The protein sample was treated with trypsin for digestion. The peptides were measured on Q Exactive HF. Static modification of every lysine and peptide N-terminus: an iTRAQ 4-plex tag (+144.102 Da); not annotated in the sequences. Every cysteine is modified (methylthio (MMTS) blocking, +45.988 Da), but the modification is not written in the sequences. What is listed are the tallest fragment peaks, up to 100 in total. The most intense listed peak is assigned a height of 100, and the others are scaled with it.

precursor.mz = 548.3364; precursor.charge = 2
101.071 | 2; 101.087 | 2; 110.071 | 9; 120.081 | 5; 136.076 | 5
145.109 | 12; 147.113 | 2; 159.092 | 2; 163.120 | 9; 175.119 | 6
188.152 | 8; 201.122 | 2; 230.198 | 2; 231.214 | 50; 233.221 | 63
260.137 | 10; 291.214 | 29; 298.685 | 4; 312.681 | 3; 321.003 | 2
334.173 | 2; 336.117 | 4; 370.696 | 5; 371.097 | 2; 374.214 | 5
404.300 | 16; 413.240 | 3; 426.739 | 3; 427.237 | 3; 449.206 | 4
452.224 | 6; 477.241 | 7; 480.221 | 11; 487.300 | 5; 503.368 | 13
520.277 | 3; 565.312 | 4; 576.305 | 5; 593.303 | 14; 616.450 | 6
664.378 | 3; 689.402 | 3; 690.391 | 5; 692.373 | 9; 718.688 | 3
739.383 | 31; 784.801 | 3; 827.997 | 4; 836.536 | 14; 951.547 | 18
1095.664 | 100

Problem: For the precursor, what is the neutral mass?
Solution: The neutral mass is 1094.658 Da, from (m/z − 1.00728) × 2.

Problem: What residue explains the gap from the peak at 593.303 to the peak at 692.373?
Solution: The interval measures 99.070 and matches valine (V), residue mass 99.068.

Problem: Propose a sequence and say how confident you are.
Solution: N(deam)GYIVIK - 99%

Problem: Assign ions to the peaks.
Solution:
- y1, 291.214
- y2, 404.300
- y3, 503.368
- y4, 616.450
- y6, 836.536
- b1, 260.137
- b3, 480.221
- b4, 593.303
- b5, 692.373
- a3, 452.224
- a4, 565.312
- a5, 664.378
- precursor, 1095.664
- immonium Y, 136.076
- intact tag, 145.109

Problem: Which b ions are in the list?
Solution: b1, b3, b4 and b5.

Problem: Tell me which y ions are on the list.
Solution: y1, y2, y3, y4 and y6.